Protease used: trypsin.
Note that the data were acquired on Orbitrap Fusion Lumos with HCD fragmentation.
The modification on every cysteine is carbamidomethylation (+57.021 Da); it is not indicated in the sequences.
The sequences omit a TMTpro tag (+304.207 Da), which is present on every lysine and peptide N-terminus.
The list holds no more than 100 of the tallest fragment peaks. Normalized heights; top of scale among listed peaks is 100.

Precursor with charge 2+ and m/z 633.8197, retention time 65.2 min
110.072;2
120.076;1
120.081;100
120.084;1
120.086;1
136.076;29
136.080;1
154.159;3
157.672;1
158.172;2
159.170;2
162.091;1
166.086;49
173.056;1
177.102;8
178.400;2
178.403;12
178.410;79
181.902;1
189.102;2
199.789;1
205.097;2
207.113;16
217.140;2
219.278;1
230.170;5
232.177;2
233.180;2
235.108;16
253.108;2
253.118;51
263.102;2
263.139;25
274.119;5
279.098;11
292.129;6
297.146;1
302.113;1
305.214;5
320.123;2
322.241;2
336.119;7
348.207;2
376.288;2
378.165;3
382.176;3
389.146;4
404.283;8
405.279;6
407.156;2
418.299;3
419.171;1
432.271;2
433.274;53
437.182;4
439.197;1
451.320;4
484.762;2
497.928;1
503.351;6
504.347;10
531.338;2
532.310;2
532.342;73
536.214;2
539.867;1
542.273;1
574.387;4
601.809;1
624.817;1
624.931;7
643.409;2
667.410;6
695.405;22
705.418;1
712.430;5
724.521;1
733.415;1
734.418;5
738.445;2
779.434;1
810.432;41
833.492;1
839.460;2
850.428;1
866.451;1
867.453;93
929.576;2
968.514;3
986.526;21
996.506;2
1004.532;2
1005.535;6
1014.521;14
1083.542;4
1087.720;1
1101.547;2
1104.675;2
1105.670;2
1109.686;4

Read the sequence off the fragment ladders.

With m/z 633.8197 and charge 2+, the precursor has a neutral mass of 1265.625 Da.

The b series goes from the N-terminus, and its starting value is a proton (1.007):
b1 433.274: +432.267 = Q with the terminal +304.21
b2 532.342: +99.068 = V
b3 695.405: +163.063 = Y
b4 810.432: +115.027 = D
b5 867.453: +57.021 = G
b6 1014.521: +147.068 = F
b7 1101.547: +87.026 = S
From the last b ion up to MH+ less water: 147.07 = F

Assigned peptide QVYDGFSF, theoretical mass 1265.625 Da.

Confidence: very strong
Fragment ions: y1 at 166.086, y2 at 253.118, b1 at 433.274, b2 at 532.342, b3 at 695.405, b4 at 810.432, b5 at 867.453, b6 at 1014.521, b7 at 1101.547, y2-H2O at 235.108, y3-H2O at 382.176, y4-H2O at 439.197, b5-NH3 at 850.428, b6-H2O at 996.506, b7-H2O at 1083.542, a1 at 405.279, a2 at 504.347, a3 at 667.410, a5 at 839.460, a6 at 986.526, parent-H2O++ at 624.817, DG internal at 173.056, GF-CO internal at 177.102, GF internal at 205.097, VY internal at 263.139, GFS-H2O internal at 274.119, YD internal at 279.098, GFS internal at 292.129, DGF internal at 320.123, YDG internal at 336.119, VYD internal at 378.165, DGFS internal at 407.156, immonium F at 120.081, immonium Y at 136.076, tag ion at 305.214